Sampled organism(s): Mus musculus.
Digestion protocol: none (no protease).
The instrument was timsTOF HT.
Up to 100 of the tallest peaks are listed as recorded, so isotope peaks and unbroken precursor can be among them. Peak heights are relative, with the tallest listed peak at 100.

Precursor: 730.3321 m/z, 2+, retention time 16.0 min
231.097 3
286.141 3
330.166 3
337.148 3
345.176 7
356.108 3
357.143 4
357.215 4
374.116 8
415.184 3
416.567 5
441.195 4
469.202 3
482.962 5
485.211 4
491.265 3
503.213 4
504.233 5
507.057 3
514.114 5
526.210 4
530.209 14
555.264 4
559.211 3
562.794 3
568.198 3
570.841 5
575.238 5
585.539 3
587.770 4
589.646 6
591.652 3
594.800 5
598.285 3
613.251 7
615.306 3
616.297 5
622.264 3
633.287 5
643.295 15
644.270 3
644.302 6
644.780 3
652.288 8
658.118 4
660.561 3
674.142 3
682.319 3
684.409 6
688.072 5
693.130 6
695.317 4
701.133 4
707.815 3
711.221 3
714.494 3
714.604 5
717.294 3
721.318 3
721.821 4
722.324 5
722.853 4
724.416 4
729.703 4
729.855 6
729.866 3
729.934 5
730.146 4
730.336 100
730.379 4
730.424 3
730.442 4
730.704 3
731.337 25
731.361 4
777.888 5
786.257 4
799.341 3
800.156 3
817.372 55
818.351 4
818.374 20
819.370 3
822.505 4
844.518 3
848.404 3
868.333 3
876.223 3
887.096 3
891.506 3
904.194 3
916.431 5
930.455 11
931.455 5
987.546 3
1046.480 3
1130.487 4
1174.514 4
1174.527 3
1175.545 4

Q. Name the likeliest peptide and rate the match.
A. GVEEDLSPEEAER
How sure: 0.99

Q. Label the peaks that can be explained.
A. 286.141 (b3), 415.184 (b4), 530.209 (b5), 587.770 (y10²⁺), 633.287 (y5), 643.295 (b6), 644.302 (b6+i), 652.288 (y11²⁺), 721.821 (precursor-NH3²⁺), 722.324 (precursor-NH3²⁺+i), 730.336 (precursor²⁺), 817.372 (y7), 818.374 (y7+i), 930.455 (y8), 931.455 (y8+i), 1174.527 (y10)

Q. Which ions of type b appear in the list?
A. b3, b4, b5 and b6.

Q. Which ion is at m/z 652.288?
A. The annotation at m/z 652.288 is y11²⁺, which stands for the last 11 residues (EEDLSPEEAER), charge 2+.